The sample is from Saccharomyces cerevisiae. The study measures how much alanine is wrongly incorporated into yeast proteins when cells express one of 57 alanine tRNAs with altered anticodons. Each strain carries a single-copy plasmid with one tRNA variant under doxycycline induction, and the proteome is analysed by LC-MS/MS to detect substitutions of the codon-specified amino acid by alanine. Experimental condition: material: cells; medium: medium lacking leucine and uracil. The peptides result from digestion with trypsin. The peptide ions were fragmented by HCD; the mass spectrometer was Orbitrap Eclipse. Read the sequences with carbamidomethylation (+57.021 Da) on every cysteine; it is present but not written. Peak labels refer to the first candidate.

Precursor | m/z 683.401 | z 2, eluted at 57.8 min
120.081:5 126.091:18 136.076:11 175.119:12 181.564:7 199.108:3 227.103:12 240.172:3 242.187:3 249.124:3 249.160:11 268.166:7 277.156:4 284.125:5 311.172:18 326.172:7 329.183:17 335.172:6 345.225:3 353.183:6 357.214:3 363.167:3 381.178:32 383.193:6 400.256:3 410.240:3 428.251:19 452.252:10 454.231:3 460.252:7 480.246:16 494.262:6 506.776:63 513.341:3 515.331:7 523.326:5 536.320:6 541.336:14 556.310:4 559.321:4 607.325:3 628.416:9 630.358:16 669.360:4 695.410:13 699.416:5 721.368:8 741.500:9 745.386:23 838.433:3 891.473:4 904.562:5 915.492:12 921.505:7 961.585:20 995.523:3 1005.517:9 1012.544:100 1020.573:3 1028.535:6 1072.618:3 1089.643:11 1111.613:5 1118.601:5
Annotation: 175.119 y1 +R | 345.225 y2 +K(ac) | 515.331 y3 +K(ac) | 628.416 y4 +L | 741.500 y5 +L | 904.562 y6 +Y | 961.585 y7 +G | 1089.643 y8 +Q | 277.156 b2 +YL | 1072.618 y8-NH3 | 249.160 a2 | 126.091 imm(K(ac)-NH3) | 136.076 imm(Y)
Top candidate: YLQGYLLK(ac)K(ac)R
Estimated probability: 0.90
Alternatives: none found
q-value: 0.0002
Organism: Saccharomyces cerevisiae
Stretches of unproven order: Y1-L2